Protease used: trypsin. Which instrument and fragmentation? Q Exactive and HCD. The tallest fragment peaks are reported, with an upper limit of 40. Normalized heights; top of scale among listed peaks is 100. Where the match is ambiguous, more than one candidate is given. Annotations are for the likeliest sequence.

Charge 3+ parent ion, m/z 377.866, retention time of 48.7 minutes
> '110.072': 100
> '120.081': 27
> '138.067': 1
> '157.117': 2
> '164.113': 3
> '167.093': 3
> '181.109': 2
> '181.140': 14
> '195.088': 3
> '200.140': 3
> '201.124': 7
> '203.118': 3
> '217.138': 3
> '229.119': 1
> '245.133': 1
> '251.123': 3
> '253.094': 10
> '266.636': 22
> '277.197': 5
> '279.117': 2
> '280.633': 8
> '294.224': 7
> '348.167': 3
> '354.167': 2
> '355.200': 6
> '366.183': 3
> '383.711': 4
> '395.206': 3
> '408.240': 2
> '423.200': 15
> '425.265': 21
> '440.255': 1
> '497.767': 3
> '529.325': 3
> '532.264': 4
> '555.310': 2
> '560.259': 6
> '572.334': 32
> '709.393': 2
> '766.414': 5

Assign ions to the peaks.
181.140 y1, 294.224 y2, 425.265 y3, 572.334 y4, 709.393 y5, 355.200 y5++, 766.414 y6, 383.711 y6++, 440.255 y7++, 497.767 y8++, 253.094 b2, 423.200 b4, 560.259 b5, 280.633 b5++, 354.167 b6++, 164.113 y1-NH3, 277.197 y2-NH3, 408.240 y3-NH3, 555.310 y4-NH3, 348.167 b3-H2O, 395.206 a4, 532.264 a5, 167.093 GH-CO internal, 195.088 GH internal, 201.124 DL-CO internal, 217.138 ML-CO internal, 229.119 DL internal, 245.133 ML internal, 251.123 FM-CO internal, 279.117 FM internal, 110.072 imm. H, 120.081 imm. F

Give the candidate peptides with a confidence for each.
HDLGHFMLR[Label:13C(6)]
Estimated confidence: very high, 99%

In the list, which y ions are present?
y1, y2, y3, y4, y5, y6, y7 and y8.

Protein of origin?
Flavin reductase (NADPH) (BLVRB, P30043), residues 179 to 187.

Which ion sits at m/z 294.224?
What appears at m/z 294.224 is y2, namely the last 2 residues (LR), charge 1+.